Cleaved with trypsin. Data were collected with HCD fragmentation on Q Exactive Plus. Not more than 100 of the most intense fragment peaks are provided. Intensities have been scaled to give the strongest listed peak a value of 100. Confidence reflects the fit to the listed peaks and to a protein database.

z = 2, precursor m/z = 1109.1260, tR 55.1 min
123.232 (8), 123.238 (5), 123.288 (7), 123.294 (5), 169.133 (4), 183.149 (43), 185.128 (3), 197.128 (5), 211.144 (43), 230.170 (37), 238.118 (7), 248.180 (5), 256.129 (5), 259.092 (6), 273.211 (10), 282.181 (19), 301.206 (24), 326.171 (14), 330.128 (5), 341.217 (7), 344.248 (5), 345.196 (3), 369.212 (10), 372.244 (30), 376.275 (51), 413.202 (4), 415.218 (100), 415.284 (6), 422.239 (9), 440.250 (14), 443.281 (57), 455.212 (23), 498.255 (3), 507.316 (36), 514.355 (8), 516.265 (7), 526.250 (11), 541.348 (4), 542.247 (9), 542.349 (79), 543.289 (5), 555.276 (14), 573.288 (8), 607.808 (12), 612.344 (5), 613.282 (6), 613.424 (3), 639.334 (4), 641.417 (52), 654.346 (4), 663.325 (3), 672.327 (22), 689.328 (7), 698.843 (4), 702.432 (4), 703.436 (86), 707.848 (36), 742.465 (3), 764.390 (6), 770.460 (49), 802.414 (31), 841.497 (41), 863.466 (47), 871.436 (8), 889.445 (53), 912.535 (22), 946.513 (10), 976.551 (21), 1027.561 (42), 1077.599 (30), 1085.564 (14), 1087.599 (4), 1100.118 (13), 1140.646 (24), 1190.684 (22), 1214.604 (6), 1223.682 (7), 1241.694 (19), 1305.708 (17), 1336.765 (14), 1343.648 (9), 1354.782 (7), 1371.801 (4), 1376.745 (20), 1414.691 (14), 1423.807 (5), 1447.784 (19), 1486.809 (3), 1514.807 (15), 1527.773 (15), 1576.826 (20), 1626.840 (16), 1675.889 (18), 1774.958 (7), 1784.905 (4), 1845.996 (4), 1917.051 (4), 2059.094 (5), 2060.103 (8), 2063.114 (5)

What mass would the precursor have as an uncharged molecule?
The value is 2216.237 Da, the product of (m/z − 1.00728) and 2.

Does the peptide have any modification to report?
Yep: a TMT 6/10/11-plex tag on the N-terminus, carbamidomethylation on C13 and a TMT 6/10/11-plex tag on K17.

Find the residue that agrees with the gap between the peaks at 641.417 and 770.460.
Gap 129.043: glutamate (E), residue mass 129.043.

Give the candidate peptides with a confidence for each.
[+229.1629]-AAAVVEAADLTLC[+57.0215]PVMK[+229.1629] (confident)

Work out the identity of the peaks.
169.13 → int(PV-28)
197.13 → int(PV)
230.17 → intact tag
273.21 → a1
301.21 → b1
341.22 → int(AAVV)
344.25 → a2
372.24 → b2
376.28 → y1
415.28 → a3
443.28 → b3
507.32 → y2
514.36 → a4
542.35 → b4
613.42 → a5
641.42 → b5
703.44 → y4
742.47 → a6
770.46 → b6
841.50 → b7
863.47 → y5
912.54 → b8
976.55 → y6
1027.56 → b9
1077.60 → y7
1100.12 → prec-18^2
1140.65 → b10
1190.68 → y8
1223.68 → b11-18
1241.69 → b11
1305.71 → y9
1336.77 → b12-18
1354.78 → b12
1376.75 → y10
1447.78 → y11
1486.81 → a13
1514.81 → b13
1576.83 → y12
1675.89 → y13
1774.96 → y14
1846.00 → y15
1917.05 → y16

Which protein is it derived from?
Molybdopterin oxidoreductase (DQK91_01690, A0A6P1ZMU5), residues 543 to 559; the same sequence is also encoded elsewhere (other genes: 1).